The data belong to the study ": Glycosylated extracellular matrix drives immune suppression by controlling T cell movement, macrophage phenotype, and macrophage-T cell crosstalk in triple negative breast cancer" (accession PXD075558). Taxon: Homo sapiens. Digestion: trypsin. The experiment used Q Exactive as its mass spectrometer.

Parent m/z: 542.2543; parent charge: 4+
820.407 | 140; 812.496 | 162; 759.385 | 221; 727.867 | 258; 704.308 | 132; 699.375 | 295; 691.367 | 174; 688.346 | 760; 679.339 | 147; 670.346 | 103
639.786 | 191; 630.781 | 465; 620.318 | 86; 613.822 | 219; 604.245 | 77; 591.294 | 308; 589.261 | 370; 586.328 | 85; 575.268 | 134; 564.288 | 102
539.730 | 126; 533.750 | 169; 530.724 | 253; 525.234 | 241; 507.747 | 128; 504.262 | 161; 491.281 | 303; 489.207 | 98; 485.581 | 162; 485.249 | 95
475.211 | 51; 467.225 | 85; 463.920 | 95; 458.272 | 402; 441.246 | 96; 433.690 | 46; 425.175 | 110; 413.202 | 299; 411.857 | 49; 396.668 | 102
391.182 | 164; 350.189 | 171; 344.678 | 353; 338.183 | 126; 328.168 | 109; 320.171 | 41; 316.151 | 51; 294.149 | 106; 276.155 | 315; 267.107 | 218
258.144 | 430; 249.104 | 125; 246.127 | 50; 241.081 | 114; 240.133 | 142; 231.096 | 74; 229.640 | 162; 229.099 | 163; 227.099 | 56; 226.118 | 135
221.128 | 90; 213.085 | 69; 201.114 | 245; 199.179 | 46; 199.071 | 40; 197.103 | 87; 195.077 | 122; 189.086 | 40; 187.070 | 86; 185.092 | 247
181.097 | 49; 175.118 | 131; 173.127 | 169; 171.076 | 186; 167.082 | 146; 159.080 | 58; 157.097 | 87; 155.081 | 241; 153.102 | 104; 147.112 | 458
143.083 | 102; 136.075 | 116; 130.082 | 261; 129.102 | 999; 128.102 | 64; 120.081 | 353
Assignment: VTHETSAHEGQTEAPSIDEK (0.99)
PTMs: none
Elemental formula: C89H140N26O37
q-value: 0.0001
Protein match: Ubiquitin carboxyl-terminal hydrolase isozyme L3 (UCHL3, P15374)
Location: 146-165
Organism: Homo sapiens
Neutral mass: 2164.988 Da
Residues the ladder does not order: V1-H3, T5-G10
Labelled peaks: 129.102 [y1-H2O]; 147.112 [y1]; 173.127 [a2]; 258.144 [y2-H2O]; 276.155 [y2]; 316.151 [internal SID]; 320.171 [b3-H2O]; 338.183 [b3]; 344.678 [y6 2+]; 391.182 [y3]; 413.202 [internal PSID]; 425.175 [internal SAHE]; 467.225 [b4]; 504.262 [y4]; 525.234 [b10 2+]; 589.261 [b11 2+]; 591.294 [y5]; 630.781 [b12-H2O 2+]; 639.786 [b12 2+]; 670.346 [y6-H2O]; 688.346 [y6]; 704.308 [b13 2+]; 759.385 [y7]